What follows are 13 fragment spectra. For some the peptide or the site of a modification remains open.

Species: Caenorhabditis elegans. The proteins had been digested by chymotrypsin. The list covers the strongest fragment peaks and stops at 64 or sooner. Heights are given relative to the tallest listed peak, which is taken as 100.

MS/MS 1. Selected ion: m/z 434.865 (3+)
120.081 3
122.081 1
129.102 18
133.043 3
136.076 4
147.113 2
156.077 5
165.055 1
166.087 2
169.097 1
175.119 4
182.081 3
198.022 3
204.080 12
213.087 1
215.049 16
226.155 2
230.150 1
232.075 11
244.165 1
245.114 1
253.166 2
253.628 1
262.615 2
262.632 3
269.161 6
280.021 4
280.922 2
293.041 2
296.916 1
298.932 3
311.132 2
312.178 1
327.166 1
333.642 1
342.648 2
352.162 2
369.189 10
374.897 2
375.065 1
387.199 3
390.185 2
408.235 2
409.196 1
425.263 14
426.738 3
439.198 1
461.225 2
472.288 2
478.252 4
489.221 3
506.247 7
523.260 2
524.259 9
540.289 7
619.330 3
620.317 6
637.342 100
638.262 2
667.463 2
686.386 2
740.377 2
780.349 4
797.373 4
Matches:
  RHDDNKENQF: 30%
  other: 70%
Matched peaks: {"120.081": "F immonium", "166.087": "y1", "262.615": "b4++", "390.185": "y6++", "409.196": "b3", "439.198": "b7-H2O++", "638.262": "b5"}

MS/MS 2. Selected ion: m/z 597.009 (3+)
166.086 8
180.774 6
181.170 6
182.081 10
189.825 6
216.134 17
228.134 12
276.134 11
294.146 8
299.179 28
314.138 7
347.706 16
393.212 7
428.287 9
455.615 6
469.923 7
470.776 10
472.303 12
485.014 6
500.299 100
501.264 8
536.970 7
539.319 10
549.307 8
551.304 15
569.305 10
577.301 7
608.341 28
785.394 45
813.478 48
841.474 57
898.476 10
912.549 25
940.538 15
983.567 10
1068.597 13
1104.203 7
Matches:
  RVPFPPFVQISKVQF: 99%
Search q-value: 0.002
Matched peaks: {"166.086": "y1", "216.134": "internal SK", "228.134": "internal VQ", "276.134": "y2-H2O", "294.146": "y2", "299.179": "b5++", "347.706": "b6++", "393.212": "y3", "428.287": "internal ISKV", "470.776": "b8++", "472.303": "a4", "500.299": "b4", "539.319": "y9-H2O++", "569.305": "internal PPFVQ", "608.341": "y5", "813.478": "a7", "841.474": "b7", "912.549": "a8", "940.538": "b8", "1068.597": "b9"}

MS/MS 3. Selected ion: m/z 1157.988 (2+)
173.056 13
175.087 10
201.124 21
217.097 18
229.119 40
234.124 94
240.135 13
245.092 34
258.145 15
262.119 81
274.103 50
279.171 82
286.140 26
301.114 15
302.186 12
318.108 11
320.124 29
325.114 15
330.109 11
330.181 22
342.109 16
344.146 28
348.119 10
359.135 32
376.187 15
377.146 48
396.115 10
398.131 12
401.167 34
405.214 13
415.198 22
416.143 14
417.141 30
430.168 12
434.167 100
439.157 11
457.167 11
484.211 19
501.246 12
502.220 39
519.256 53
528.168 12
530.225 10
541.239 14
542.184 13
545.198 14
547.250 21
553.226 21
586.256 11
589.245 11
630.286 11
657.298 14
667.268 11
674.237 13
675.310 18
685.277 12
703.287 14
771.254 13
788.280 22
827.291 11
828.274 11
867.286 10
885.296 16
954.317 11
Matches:
  NFDGIGAGDDGSNNGGSTGDLDFL: 90%
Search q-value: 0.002
Matched peaks: {"173.056": "internal DG", "201.124": "internal DL-CO", "229.119": "internal DL", "234.124": "a2", "245.092": "b2-NH3", "262.119": "b2", "274.103": "internal TGD", "279.171": "y2", "286.140": "internal DGI", "301.114": "internal GAGD", "320.124": "internal FDG", "344.146": "internal DLD", "359.135": "b3-H2O", "376.187": "y3-H2O", "377.146": "b3", "401.167": "internal GDLD", "417.141": "b4-NH3", "434.167": "b4", "519.256": "a5", "530.225": "b5-NH3", "547.250": "b5", "657.298": "b7-H2O", "675.310": "b7"}

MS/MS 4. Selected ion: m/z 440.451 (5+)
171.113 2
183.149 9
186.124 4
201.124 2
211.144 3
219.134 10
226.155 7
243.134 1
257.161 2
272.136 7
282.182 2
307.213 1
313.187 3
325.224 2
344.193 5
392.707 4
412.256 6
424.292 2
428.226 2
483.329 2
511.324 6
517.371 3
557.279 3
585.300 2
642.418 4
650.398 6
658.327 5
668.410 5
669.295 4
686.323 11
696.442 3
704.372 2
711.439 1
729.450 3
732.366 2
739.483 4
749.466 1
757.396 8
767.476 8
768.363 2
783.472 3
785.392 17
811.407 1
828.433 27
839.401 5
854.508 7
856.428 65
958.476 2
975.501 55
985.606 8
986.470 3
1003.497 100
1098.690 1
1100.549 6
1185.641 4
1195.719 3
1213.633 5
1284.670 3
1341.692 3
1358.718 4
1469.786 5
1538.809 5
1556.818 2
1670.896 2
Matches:
  RDEREVAFPIAGKSPKVVSL: 99%
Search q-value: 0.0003
Matched peaks: {"171.113": "internal VA", "183.149": "internal PI-CO", "186.124": "internal GK", "201.124": "y2-H2O", "211.144": "internal PI", "219.134": "y2", "226.155": "internal PK", "257.161": "internal AGK", "272.136": "b2", "282.182": "internal PIA", "313.187": "internal KSP", "325.224": "internal PKV", "344.193": "internal AGKS", "412.256": "internal SPKV", "424.292": "internal PKVV", "511.324": "internal PKVVS", "557.279": "b4", "642.418": "y6", "658.327": "a5", "669.295": "b5-NH3", "686.323": "b5", "711.439": "y7-H2O", "729.450": "y7", "757.396": "a6", "768.363": "b6-NH3", "785.392": "b6", "828.433": "a7", "839.401": "b7-NH3", "856.428": "b7", "975.501": "a8", "985.606": "y10", "986.470": "b8-NH3", "1003.497": "b8", "1098.690": "y11", "1100.549": "b9", "1185.641": "a10", "1213.633": "b10", "1284.670": "b11", "1341.692": "b12", "1469.786": "b13", "1538.809": "b14-H2O", "1556.818": "b14"}

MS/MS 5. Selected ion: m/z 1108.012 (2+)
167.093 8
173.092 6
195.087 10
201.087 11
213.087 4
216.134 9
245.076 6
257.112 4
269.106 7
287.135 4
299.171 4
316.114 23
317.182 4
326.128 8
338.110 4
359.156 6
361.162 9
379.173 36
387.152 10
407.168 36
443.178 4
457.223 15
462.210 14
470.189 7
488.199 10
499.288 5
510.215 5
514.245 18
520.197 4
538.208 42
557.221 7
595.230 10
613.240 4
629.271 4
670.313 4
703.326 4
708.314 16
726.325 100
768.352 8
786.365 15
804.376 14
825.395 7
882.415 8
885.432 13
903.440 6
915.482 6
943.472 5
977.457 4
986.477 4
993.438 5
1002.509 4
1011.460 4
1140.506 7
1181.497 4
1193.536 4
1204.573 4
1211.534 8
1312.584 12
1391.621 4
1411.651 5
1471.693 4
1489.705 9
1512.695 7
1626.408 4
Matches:
  AEDATSKTVTAEEGVPDGHMGL: 99%
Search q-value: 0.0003
Matched peaks: {"167.093": "internal GH-CO", "173.092": "a2", "195.087": "internal GH", "201.087": "b2", "213.087": "internal PD", "216.134": "internal SK", "245.076": "internal ED", "269.106": "internal HM", "299.171": "internal TSK-H2O", "316.114": "b3", "317.182": "internal TSK", "326.128": "internal GHM", "359.156": "a4", "387.152": "b4", "407.168": "internal PDGH", "457.223": "y4", "470.189": "b5-H2O", "488.199": "b5", "514.245": "y5", "538.208": "internal PDGHM", "557.221": "b6-H2O", "595.230": "internal PDGHMG", "629.271": "y6", "703.326": "b7", "708.314": "y7-H2O", "726.325": "y7", "786.365": "b8-H2O", "804.376": "b8", "825.395": "y8", "882.415": "y9", "885.432": "b9-H2O", "903.440": "b9", "986.477": "b10-H2O", "993.438": "y10-H2O", "1011.460": "y10", "1140.506": "y11", "1193.536": "y12-H2O", "1204.573": "b12", "1211.534": "y12", "1312.584": "y13", "1411.651": "y14", "1471.693": "b15-H2O", "1489.705": "b15", "1512.695": "y15"}

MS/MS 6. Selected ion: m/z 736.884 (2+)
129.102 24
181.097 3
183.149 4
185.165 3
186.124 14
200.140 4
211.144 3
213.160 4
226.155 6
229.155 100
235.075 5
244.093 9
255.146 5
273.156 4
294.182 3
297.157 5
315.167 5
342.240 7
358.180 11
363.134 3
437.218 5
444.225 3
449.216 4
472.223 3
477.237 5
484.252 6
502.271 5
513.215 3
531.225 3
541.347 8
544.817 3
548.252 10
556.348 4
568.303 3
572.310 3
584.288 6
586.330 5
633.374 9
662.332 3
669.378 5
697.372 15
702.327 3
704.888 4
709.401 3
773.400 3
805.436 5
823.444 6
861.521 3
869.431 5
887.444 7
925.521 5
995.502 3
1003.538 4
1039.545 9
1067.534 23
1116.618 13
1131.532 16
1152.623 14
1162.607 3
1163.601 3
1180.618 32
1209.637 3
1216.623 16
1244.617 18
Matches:
  GKSM[Oxidation]QPKNPM[Oxidation]LPL: 99%
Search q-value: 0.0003
Matched peaks: {"186.124": "b2", "211.144": "y2-H2O", "229.155": "y2", "255.146": "b3-H2O", "273.156": "b3", "342.240": "y3", "358.180": "internal PM[Oxidation]L", "363.134": "internal SM[Oxidation]Q", "444.225": "b8++", "472.223": "internal NPM[Oxidation]L", "484.252": "b5-CH4SO", "531.225": "b5-NH3", "548.252": "b5", "584.288": "internal PKNPM[Oxidation]", "586.330": "y5", "662.332": "b12-H2O++", "697.372": "internal PKNPM[Oxidation]L", "704.888": "precursor-CH4SO++", "709.401": "b7-CH4SO", "773.400": "b7", "823.444": "b8-CH4SO", "861.521": "y8-CH4SO", "869.431": "b8-H2O", "887.444": "b8", "925.521": "y8", "1067.534": "b10-CH4SO", "1131.532": "b10", "1180.618": "b11-CH4SO", "1216.623": "a11", "1244.617": "b11"}

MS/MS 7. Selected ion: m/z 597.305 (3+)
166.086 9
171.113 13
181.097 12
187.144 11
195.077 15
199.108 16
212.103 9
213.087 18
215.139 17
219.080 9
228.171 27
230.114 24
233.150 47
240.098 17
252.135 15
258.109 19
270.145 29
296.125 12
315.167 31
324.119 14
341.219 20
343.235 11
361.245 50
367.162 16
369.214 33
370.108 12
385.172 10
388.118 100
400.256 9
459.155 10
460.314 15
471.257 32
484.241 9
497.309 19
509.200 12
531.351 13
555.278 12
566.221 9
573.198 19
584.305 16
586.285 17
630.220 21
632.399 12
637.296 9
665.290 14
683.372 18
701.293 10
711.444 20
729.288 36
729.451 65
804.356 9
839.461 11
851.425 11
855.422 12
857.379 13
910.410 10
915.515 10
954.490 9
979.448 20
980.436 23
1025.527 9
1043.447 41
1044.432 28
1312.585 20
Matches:
  QEM[Oxidation]ADGVKADPTAVKTL: 99%
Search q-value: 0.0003
Matched peaks: {"171.113": "internal AV", "181.097": "internal PT-H2O", "199.108": "internal PT", "213.087": "internal DP", "215.139": "y2-H2O", "219.080": "internal M[Oxidation]A", "228.171": "internal VK", "230.114": "a2", "233.150": "y2", "240.098": "b2-H2O", "252.135": "internal PTA-H2O", "258.109": "b2", "270.145": "internal PTA", "315.167": "internal KAD", "343.235": "y3-H2O", "361.245": "y3", "369.214": "internal PTAV", "385.172": "internal ADPT", "388.118": "b3-NH3", "400.256": "internal TAVK", "459.155": "b4-NH3", "460.314": "y4", "497.309": "internal PTAVK", "531.351": "y5", "573.198": "b5-H2O", "630.220": "b6-H2O", "632.399": "y6", "711.444": "y7-H2O", "729.288": "b7-H2O", "729.451": "y7", "857.379": "b8-H2O", "915.515": "y9", "1043.447": "b10-H2O", "1044.432": "b10-NH3", "1312.585": "b13-H2O"}

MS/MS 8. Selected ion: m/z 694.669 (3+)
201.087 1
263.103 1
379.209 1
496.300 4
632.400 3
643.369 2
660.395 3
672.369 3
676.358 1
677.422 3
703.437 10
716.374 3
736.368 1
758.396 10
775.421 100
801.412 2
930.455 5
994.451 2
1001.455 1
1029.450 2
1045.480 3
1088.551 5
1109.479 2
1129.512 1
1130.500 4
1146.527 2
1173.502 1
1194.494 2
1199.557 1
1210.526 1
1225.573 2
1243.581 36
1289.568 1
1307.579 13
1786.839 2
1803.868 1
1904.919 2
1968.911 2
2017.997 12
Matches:
  RRSIFDPTDEEARTEM[Oxidation]L: 90%
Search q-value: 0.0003
Matched peaks: {"201.087": "internal EA", "263.103": "internal FD", "379.209": "b6-H2O++", "496.300": "b4-NH3", "632.400": "a5", "643.369": "b5-NH3", "660.395": "b5", "672.369": "y6-CH4SO", "736.368": "y6", "758.396": "b6-NH3", "775.421": "b6", "801.412": "y7-CH4SO", "930.455": "y8-CH4SO", "994.451": "y8", "1045.480": "y9-CH4SO", "1088.551": "b9", "1109.479": "y9", "1146.527": "y10-CH4SO", "1210.526": "y10", "1243.581": "y11-CH4SO", "1289.568": "y11-H2O", "1307.579": "y11", "1786.839": "b15-NH3", "1803.868": "b15"}

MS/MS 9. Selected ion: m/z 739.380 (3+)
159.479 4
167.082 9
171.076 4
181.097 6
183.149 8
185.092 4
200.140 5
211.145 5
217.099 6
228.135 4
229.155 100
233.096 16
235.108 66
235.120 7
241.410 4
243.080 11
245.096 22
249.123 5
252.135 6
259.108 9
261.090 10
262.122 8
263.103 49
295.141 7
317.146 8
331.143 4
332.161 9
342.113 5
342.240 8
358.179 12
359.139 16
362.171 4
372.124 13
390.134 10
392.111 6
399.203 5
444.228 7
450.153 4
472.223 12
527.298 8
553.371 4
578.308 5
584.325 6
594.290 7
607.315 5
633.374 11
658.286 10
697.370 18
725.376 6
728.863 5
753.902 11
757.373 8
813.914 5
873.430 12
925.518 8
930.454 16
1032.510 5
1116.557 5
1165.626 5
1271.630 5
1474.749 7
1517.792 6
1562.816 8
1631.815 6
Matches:
  DFVGPPFGKSMQPKNPM[Oxidation]LPL: 85%
  other: 15%
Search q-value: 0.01
Matched peaks: {"211.145": "y2-H2O", "229.155": "y2", "235.108": "a2", "245.096": "b2-H2O", "252.135": "internal GPP", "263.103": "b2", "342.240": "y3", "358.179": "internal PM[Oxidation]L", "359.139": "internal NPM[Oxidation]", "362.171": "b3", "399.203": "internal GPPF", "472.223": "internal NPM[Oxidation]L", "527.298": "y9++", "697.370": "internal PKNPM[Oxidation]L", "925.518": "y8", "1032.510": "b10"}

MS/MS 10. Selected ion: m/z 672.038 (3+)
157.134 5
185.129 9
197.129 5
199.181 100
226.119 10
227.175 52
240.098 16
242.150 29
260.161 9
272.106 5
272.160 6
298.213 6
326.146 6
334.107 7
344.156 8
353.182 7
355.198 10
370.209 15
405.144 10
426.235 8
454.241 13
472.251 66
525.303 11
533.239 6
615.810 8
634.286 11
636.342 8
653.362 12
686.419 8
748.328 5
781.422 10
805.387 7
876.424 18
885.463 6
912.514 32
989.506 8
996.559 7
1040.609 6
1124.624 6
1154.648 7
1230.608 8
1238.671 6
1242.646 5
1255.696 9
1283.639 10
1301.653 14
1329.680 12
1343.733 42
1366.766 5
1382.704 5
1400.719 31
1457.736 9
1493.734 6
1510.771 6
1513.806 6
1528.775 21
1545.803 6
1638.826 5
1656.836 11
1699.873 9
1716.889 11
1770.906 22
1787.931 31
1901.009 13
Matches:
  ILASMDKTNKPEKAVQQL: 99%
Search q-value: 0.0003
Matched peaks: {"199.181": "a2", "227.175": "b2", "242.150": "y2-H2O", "260.161": "y2", "272.160": "internal LAS", "298.213": "b3", "334.107": "internal SMD", "355.198": "internal KPE", "370.209": "y3-H2O", "405.144": "internal ASMD", "426.235": "internal PEKA", "525.303": "internal PEKAV", "653.362": "internal PEKAVQ", "686.419": "y6", "885.463": "y16-H2O++", "912.514": "y8", "1040.609": "y9", "1154.648": "y10", "1238.671": "y11-NH3", "1255.696": "y11", "1366.766": "y12-NH3", "1699.873": "y15-NH3", "1716.889": "y15", "1770.906": "y16-NH3", "1787.931": "y16", "1901.009": "y17"}

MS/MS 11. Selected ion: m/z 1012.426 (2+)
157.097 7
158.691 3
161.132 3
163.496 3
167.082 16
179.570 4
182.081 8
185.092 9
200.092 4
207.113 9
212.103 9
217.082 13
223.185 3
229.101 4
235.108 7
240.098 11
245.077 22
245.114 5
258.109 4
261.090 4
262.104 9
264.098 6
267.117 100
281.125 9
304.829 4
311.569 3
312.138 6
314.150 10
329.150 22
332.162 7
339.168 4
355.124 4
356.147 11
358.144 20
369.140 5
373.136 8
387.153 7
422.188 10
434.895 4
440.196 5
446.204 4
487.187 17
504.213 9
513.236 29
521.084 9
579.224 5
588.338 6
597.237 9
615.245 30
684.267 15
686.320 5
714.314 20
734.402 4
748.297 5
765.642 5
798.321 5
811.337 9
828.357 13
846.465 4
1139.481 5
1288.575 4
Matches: no peptide assigned

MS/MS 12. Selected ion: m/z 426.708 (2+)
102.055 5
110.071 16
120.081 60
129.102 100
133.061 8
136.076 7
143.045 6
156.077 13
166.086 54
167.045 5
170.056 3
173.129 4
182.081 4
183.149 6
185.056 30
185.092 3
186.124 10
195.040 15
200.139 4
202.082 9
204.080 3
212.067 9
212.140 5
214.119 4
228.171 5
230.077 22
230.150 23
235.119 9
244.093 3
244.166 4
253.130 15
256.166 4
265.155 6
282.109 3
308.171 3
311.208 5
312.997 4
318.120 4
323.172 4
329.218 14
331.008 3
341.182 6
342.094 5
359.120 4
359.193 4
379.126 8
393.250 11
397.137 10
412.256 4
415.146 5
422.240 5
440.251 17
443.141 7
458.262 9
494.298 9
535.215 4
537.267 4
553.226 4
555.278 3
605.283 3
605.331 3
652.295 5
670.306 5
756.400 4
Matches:
  DNETKVF: 90%
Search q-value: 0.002
Matched peaks: {"102.055": "E immonium", "120.081": "F immonium", "166.086": "y1", "202.082": "a2", "212.067": "b2-H2O", "230.077": "b2", "265.155": "y2", "311.208": "internal TKV-H2O", "329.218": "internal TKV", "341.182": "internal ETK-H2O", "342.094": "b3-NH3", "359.120": "b3", "359.193": "internal ETK", "393.250": "y3", "443.141": "b4-NH3", "458.262": "internal ETKV", "494.298": "y4", "605.331": "y5-H2O", "670.306": "b6-NH3"}

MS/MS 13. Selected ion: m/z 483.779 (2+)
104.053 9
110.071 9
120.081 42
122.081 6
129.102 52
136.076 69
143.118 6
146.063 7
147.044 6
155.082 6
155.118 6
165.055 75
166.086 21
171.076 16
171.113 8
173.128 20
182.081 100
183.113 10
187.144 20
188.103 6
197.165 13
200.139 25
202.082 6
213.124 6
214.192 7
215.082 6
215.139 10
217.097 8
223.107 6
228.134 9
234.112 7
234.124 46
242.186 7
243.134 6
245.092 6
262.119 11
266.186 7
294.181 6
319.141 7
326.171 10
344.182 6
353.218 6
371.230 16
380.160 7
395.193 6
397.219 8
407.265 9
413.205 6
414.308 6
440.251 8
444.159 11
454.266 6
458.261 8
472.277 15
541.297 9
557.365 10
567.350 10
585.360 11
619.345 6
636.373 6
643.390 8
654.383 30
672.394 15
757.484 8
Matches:
  KLETISLY: 80%
  TLEKLSLY: 15%
Different peptides fit this precursor.
Matched peaks, taking the likeliest candidate: {"136.076": "Y immonium", "182.081": "y1", "214.192": "a2", "242.186": "b2", "326.171": "internal LET-H2O", "344.182": "internal LET", "353.218": "b3-H2O", "371.230": "b3", "454.266": "b4-H2O", "472.277": "b4", "557.365": "a5", "567.350": "b5-H2O", "585.360": "b5", "654.383": "b6-H2O", "672.394": "b6"}